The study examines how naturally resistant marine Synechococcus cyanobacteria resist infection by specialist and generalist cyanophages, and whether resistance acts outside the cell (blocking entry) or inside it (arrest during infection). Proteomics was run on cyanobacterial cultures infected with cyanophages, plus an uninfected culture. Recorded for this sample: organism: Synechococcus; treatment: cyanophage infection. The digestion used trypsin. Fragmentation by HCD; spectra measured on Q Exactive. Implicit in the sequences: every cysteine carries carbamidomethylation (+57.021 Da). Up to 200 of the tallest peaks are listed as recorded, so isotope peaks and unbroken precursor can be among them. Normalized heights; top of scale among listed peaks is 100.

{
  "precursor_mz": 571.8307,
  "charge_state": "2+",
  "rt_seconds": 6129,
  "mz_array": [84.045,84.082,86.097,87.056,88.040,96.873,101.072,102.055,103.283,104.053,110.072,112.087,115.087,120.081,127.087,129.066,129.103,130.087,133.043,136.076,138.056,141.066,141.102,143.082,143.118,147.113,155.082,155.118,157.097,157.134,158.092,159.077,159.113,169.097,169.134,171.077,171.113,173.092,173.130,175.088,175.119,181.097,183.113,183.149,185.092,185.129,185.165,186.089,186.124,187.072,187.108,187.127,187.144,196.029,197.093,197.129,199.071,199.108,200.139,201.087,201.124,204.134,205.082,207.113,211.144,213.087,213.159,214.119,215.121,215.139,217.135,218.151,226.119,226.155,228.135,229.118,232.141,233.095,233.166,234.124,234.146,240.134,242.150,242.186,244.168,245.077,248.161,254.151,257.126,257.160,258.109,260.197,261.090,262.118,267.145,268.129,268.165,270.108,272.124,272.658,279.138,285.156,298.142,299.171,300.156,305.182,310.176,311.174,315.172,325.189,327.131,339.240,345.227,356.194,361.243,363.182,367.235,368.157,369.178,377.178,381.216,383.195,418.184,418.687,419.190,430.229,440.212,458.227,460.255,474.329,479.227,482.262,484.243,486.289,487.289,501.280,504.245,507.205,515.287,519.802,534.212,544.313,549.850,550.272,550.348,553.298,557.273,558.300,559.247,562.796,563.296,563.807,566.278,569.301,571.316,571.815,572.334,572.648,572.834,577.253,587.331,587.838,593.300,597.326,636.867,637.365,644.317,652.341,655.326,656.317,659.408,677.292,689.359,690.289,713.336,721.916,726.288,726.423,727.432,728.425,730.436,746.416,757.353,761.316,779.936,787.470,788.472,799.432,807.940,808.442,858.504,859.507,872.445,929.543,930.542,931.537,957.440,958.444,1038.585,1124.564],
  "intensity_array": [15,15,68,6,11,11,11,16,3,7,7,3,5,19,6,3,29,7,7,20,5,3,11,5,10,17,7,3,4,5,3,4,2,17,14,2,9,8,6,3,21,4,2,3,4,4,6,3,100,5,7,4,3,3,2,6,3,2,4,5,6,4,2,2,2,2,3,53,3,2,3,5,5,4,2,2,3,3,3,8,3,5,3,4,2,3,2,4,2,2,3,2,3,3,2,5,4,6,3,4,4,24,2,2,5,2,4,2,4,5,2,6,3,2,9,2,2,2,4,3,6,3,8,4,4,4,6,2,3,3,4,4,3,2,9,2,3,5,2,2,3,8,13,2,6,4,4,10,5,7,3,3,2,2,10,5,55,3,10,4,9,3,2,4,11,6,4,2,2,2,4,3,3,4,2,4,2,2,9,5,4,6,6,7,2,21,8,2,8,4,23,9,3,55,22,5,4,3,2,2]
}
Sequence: NVAAGANAITLK
Estimated confidence: 99%
PTMs: none | Formula: C49H87N15O16 | Calculated mass: 1141.6455 Da | Mass error: +1.2 ppm | Backbone bonds with an ion: 8 of 11 | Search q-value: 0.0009 | Neutral mass: 1141.647 Da | Order not fixed by the main ion series: N1-V2, G5-A6, N7-A8
Matched peaks: a2 (186.124), imm L/I (86.097), y10 (929.543), b2 (214.119), y1-H2O (129.103), b3 (285.156), y9 (858.504), y10 13C (930.542), y8 (787.470), y1 (147.113), imm K-NH3 (84.082), y9 13C (859.507), y3 (361.243), y8 13C (788.472), y1-NH3 (130.087), a1 (87.056), y10 13C2 (931.537), b3-NH3 (268.129), a2 13C (187.127), y2-H2O (242.186), y6 (659.408), y4 (474.329), b2 13C (215.121), int. VAA (242.150), b2-NH3 (197.093), int. NAI (299.171), b4 (356.194), b3-H2O (267.145), a3 (257.160), y2 (260.197), int. ANA (257.126)